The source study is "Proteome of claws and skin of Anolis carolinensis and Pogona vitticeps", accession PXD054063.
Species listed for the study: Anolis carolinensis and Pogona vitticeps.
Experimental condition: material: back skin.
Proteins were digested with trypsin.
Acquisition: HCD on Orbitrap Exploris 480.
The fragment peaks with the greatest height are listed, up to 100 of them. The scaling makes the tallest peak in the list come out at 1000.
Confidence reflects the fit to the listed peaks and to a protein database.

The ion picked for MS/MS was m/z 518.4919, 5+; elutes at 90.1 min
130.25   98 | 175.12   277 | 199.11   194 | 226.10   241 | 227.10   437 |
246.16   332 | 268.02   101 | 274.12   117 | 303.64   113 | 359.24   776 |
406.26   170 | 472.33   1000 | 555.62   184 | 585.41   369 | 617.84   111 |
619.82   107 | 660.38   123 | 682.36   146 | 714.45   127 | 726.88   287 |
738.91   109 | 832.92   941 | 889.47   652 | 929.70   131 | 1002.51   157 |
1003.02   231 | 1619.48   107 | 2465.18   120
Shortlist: {"DWEAEKTKIHITPDIPEILLAR": "highly likely, 90%"}
Bonds covered: 10 of 21
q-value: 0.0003
Protein: Nebulin isoform X1 (NEB, A0ABM5F1Q5)
Position in protein: 1992-2013
Protein's organism: Pogona vitticeps
Precursor neutral mass: 2587.423 Da
Order taken from the database: D1-H10, I11-T12, P13-D14
Annotated peaks: y4+ 472.33, b14++ 832.92, y3+ 359.24, b15++ 889.47, internal PE 227.10, y5+ 585.41, y2+ 246.16, b12++ 726.88, y1+ 175.12, internal TP 199.11, b14+++ 555.62, y7++ 406.26, b17++ 1002.51, y6+ 714.45, a2+ 274.12, b10++ 619.82